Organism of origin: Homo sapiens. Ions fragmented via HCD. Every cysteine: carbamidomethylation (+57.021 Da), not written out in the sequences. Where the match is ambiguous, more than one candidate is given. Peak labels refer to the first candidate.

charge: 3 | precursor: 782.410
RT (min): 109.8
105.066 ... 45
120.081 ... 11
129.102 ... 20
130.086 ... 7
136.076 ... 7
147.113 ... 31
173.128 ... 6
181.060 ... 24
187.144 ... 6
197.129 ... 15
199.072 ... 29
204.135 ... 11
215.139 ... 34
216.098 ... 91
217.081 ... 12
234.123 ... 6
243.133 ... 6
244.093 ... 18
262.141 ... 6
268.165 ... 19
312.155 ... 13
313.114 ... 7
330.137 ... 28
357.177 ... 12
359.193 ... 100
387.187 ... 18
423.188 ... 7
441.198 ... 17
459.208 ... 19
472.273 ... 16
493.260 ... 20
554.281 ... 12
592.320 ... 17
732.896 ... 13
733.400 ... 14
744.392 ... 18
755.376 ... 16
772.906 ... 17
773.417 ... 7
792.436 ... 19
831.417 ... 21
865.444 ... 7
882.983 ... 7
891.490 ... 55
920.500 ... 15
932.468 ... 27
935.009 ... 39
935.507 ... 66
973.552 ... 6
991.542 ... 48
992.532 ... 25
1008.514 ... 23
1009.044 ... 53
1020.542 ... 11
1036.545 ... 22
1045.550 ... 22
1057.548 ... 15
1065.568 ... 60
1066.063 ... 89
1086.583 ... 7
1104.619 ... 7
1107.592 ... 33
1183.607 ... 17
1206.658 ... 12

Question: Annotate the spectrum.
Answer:
mz,ion
147.113,y1 +K
262.141,y2 +D
359.193,y3 +P
472.273,y4 +L
744.392,y7 +NGT
831.417,y8 +S
932.468,y9 +T
1045.550,y10 +I
891.490,y17++
935.009,y18++ +S
1065.568,y20++ +NF
216.098,b2 +SQ
330.137,b3 +N
129.102,y1-H2O
130.086,y1-NH3
882.983,y17-NH3++
199.072,b2-NH3
313.114,b3-NH3
187.144,internal-IT-CO
197.129,internal-PV
215.139,internal-IT
120.081,imm. F
935.507,y18++ M+1
1066.063,y20++ M+1

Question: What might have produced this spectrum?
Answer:
* SQNFSPVVRDAVITSNGTLPDK	0.99

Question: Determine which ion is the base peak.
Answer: Ion: y3. m/z: 359.193. Corresponds to the last 3 residues (PDK), charge 1+.